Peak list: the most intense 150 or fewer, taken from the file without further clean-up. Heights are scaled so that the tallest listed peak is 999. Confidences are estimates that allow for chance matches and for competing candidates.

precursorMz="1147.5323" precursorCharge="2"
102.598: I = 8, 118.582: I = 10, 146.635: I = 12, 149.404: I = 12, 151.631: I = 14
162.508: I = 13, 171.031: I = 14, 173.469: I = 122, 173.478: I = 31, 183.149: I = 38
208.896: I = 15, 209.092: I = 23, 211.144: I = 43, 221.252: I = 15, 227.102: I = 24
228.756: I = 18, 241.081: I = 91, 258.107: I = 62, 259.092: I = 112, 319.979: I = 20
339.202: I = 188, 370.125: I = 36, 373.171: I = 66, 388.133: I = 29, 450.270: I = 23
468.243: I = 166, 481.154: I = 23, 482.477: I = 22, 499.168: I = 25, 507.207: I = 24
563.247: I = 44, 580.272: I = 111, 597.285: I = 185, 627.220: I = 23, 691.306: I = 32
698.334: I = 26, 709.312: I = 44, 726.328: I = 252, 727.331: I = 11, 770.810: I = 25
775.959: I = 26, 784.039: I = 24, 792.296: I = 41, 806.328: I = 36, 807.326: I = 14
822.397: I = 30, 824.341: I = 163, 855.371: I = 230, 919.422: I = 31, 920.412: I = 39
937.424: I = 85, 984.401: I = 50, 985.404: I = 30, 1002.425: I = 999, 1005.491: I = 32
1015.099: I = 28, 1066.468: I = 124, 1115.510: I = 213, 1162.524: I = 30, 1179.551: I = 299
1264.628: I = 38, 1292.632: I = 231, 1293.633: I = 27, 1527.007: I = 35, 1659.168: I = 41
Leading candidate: [-17.0265]-QPKNEEDIEIIPIQEEEEE
Assignment confidence: 99%
Mods: cyclisation to pyroglutamate on the N-terminus
Protein match: B-lymphocyte antigen CD20 (MS4A1, P11836)
Organism: Homo sapiens
Explained peaks:
int IP-CO 183.149
b2 209.092
int IP 211.144
int QE 258.107
y2-H2O 259.092
int PIQ 339.202
y3-H2O 388.133
int PIQE 468.243
b5-NH3 563.247
b5 580.272
int PIQEE 597.285
b6-H2O 691.306
b6 709.312
int PIQEEE 726.328
int PIQEEE 13C 727.331
y6 792.296
b7-H2O 806.328
b7-H2O 13C 807.326
b7 824.341
b8-H2O 919.422
b8 937.424
y8 1002.425
b9 1066.468
y9 1115.510
b10-NH3 1162.524
b10 1179.551
b11 1292.632
b11 13C 1293.633

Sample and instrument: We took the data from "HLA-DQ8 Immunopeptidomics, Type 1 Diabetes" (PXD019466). Organism(s): Homo sapiens. The sample: material: B lymphoblastoid cells (EBV-transformed), HLA-DQ8 immunopurified peptides; extract: anti-HLA-DQ immunoaffinity, acid elution. The peptides were not produced by a protease digestion step. Note that the instrument was Orbitrap Fusion.